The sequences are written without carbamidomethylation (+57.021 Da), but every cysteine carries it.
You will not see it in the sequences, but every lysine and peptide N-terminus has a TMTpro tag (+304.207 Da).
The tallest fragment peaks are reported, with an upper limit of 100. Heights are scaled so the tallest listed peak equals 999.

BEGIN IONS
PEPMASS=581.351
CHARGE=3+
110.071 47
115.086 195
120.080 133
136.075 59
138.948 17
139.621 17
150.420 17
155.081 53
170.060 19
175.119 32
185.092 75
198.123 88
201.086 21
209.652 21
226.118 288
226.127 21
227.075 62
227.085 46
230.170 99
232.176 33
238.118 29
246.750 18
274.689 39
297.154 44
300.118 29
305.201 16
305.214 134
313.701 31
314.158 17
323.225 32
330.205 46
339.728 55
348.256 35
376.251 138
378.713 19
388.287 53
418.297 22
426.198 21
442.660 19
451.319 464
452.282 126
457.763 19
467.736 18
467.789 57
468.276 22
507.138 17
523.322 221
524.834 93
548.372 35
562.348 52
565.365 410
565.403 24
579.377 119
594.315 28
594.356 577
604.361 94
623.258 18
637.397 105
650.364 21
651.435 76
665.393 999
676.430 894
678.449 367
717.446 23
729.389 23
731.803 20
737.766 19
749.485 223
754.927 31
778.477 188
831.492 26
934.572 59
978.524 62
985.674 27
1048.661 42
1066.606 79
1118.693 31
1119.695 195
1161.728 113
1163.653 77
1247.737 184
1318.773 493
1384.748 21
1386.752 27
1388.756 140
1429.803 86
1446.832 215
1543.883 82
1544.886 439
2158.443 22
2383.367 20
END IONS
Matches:
1. FILATTDPQK 0.99
Modified residues: only the fixed ones
Cleavages seen: 7 of 9
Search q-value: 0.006
Measured neutral mass: 1741.031 Da
Order not fixed by the main ion series: T5-D7
Peak labels:
676.430	y3
451.319	y1
565.365	b2
678.449	b3
749.485	b4
305.214	tag ion
120.080	immonium F
452.282	b1
579.377	y2
1066.606	b7
1163.653	b8
562.348	y2-NH3
330.205	y3-NH3++

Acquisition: Proteolysis was carried out with trypsin. Instrument = Orbitrap Exploris 480. Where isotope peaks gave a fragment's charge, it was converted to its singly charged m/z.